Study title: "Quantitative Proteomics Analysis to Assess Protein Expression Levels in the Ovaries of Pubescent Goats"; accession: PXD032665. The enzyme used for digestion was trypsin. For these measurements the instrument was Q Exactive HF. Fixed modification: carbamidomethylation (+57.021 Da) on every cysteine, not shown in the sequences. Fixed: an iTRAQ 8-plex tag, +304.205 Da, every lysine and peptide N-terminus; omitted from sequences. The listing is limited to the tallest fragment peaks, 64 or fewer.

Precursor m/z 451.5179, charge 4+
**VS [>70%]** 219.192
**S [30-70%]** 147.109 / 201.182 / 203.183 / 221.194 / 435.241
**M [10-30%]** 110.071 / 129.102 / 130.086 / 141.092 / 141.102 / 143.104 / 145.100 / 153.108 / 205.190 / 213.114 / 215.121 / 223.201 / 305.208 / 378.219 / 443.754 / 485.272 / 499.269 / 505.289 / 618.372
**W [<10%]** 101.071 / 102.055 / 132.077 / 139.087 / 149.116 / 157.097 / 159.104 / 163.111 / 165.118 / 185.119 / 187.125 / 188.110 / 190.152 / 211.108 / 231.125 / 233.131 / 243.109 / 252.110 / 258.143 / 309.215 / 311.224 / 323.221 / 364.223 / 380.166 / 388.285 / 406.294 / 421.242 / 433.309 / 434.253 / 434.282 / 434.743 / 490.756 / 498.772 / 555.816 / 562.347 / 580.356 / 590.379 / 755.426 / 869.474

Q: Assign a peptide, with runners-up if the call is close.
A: EAIHNQLLEK
Reliability: very high, 99%
Close rivals: n/a

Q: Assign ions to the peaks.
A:
y2	580.356
b1	434.253
b2	505.289
b3	618.372
b4	755.426
b4²⁺	378.219
b5	869.474
b5²⁺	435.241
b6²⁺	499.269
b7²⁺	555.816
y2-H2O	562.347
b6-NH3²⁺	490.756
a3	590.379
int HNQ	380.166
immonium Q	101.071
immonium E	102.055
immonium H	110.071
intact tag	305.208